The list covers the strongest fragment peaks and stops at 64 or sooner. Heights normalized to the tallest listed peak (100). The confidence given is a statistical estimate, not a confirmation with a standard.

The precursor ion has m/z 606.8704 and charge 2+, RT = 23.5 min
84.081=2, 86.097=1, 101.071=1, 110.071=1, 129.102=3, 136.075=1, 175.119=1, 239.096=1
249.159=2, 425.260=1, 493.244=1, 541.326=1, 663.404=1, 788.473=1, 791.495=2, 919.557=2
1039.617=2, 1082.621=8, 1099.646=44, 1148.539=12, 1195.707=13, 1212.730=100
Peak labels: 425.260 y3 +HRL, 1099.646 y8, 788.473 b6, 541.326 b8++ +HR, 663.404 y5-NH3, 791.495 y6-NH3, 919.557 y7-NH3, 1082.621 y8-NH3, 249.159 a2, 1212.730 prec, 84.081 immonium K-NH3, 86.097 immonium L/I, 101.071 immonium Q, 110.071 immonium H, 136.075 immonium Y
Leading candidate: IYQKVRHRL
How sure: fairly high
Modified residues: none
Elemental formula: C55H93N19O12
Calculated mass: 1211.7251 Da
Bonds covered: 3 of 8
Source protein: Striatin-interacting protein 1 (STRIP1, Q5VSL9)
Order not fixed by the main ion series: Y2-R6, H7-R8

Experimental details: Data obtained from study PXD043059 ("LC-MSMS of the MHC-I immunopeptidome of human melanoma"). Derived from Homo sapiens. Experimental condition: extract: MHC class I immunoprecipitated peptides. No protease was added before measurement. Note that the instrument was orbitrap.